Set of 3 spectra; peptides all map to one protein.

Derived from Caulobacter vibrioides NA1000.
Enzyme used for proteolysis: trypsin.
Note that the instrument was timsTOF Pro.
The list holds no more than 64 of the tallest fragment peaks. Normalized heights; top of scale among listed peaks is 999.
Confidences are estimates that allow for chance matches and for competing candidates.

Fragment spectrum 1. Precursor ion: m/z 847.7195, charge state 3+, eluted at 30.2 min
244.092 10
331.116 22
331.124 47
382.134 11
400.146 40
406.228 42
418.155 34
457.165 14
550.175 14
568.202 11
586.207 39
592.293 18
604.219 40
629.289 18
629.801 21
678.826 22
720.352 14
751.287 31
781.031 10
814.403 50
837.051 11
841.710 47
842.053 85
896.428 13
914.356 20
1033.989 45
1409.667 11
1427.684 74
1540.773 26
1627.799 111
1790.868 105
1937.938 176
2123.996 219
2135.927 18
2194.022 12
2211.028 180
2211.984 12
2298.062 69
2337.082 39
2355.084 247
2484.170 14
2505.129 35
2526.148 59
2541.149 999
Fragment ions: 244.092 = b3 | 331.124 = b4 | 400.146 = b5-H2O | 406.228 = y4 | 418.155 = b5 | 457.165 = b6-H2O | 586.207 = b7-H2O | 592.293 = y6 | 604.219 = b7 | 629.289 = y12 2+ | 678.826 = y13 2+ | 720.352 = y7 | 751.287 = b8 | 814.403 = y16 2+ | 841.710 = parent-H2O 3+ | 914.356 = b9 | 1033.989 = y19 2+ | 1409.667 = y14-H2O | 1427.684 = y14 | 1540.773 = y15 | 1627.799 = y16 | 1790.868 = y17 | 1937.938 = y18 | 2123.996 = y20 | 2135.927 = b21 | 2211.028 = y21 | 2298.062 = y22 | 2337.082 = y23-H2O | 2355.084 = y23 | 2541.149 = parent
Peptide call: GEGSSGEFYSIAVTNGHQQADTGTK
Confidence: secure, 99%
Close rivals: none

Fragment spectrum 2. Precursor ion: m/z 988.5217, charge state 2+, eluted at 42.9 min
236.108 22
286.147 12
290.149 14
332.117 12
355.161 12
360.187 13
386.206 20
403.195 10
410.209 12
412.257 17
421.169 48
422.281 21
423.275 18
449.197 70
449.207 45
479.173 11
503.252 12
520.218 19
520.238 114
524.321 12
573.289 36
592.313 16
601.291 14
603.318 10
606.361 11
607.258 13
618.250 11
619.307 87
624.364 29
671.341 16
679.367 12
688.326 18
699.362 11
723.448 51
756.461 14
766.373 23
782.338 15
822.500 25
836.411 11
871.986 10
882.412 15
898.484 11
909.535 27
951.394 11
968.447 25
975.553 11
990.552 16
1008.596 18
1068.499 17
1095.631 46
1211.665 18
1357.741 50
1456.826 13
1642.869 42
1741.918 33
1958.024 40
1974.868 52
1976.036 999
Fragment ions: 422.281 = y3 | 449.207 = b4 | 520.238 = b5 | 601.291 = b6-H2O | 606.361 = y5-H2O | 619.307 = b6 | 624.364 = y5 | 679.367 = y12 2+ | 723.448 = y6 | 766.373 = b7 | 822.500 = y7 | 898.484 = y17-NH3 2+ | 909.535 = y8 | 968.447 = b9 | 1008.596 = y9 | 1095.631 = y10 | 1357.741 = y12 | 1456.826 = y13 | 1642.869 = y15 | 1741.918 = y16 | 1976.036 = parent
Peptide call: YAVDAVFDSVSVVTTFKK
Confidence: secure, 99%
Close rivals: none

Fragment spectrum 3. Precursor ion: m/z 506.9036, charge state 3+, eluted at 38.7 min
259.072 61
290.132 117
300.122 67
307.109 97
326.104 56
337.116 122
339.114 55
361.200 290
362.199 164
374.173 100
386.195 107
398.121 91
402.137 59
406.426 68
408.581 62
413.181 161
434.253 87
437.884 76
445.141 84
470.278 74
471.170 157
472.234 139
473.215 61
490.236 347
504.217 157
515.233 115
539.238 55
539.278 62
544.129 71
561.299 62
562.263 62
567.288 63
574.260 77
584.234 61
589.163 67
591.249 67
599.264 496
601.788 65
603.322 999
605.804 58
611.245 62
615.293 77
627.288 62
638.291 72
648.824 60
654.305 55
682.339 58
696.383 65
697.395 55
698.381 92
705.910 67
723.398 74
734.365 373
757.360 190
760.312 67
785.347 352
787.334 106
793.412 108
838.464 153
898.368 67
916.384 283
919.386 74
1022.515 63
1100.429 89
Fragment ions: 361.200 = y2 | 374.173 = int. MLE | 413.181 = int. PEW | 471.170 = int. DEPE | 472.234 = y3-H2O | 473.215 = y3-NH3 | 490.236 = y3 | 515.233 = b8 2+ | 599.264 = b5 | 603.322 = y4 | 638.291 = y9 2+ | 734.365 = y5 | 785.347 = b6 | 898.368 = b7-H2O | 916.384 = b7
Peptide call: KDEPEWMLEWR
Confidence: secure, 99%
Close rivals: none

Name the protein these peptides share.
ABC transporter-associated protein SufB (sufB, A0A0H3C9H3).

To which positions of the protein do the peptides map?
KDEPEWMLEWR (46-56), YAVDAVFDSVSVVTTFKK (132-149), GEGSSGEFYSIAVTNGHQQADTGTK (330-354).

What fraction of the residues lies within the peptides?
54 of 489 residues covered (11%).